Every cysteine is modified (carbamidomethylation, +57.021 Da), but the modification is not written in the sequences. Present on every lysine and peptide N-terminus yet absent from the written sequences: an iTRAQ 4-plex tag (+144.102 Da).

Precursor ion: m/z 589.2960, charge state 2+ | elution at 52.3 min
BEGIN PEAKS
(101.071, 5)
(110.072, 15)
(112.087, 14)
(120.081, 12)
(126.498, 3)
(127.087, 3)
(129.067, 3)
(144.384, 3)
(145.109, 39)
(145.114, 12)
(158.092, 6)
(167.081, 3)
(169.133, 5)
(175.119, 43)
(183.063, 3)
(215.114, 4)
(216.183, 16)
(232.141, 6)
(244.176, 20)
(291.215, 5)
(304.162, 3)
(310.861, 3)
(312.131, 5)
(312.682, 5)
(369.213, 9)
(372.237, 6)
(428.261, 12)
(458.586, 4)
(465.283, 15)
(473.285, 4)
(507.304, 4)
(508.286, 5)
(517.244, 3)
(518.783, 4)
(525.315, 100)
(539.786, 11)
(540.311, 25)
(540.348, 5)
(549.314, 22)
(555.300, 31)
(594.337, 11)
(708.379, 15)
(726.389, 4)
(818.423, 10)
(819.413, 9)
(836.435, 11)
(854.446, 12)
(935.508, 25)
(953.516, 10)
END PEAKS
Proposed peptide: VQNS[Phospho]PPVGR
Estimated confidence: 0.99
Precursor error: +0.0 ppm; Bond coverage: 6 of 8; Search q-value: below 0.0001; Organism: Mus musculus
Matched peaks:
525.315 → y5
175.119 → y1
145.109 → cleaved tag
555.300 → b4-H3PO4
540.311 → precursor-H3PO4++
244.176 → b1
216.183 → a1
708.379 → y7-H3PO4
112.087 → immonium R-NH3
428.261 → y4
594.337 → y6-H3PO4
836.435 → y8-H3PO4
158.092 → y1-NH3
232.141 → y2
372.237 → b2
101.071 → immonium Q
508.286 → y5-NH3
215.114 → y2-NH3

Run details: Source species: Mus musculus. The study asks how type I interferon (IFN-α) changes protein phosphorylation in the brain. Primary mouse microglia and astrocytes were treated with IFN-α for 0, 5, 15 and 30 min, and cerebella of transgenic GIFN39 mice with brain-targeted IFN-α production were compared with wild-type mice. Conditions were multiplexed with isobaric labels, and peptides were split into phospho-enriched and non-phosphorylated populations with HILIC fractionation. The sample: material: primary astrocytes; extract: singly phosphorylated peptides; fraction: 2. The proteins had been digested by trypsin. Run on Q Exactive.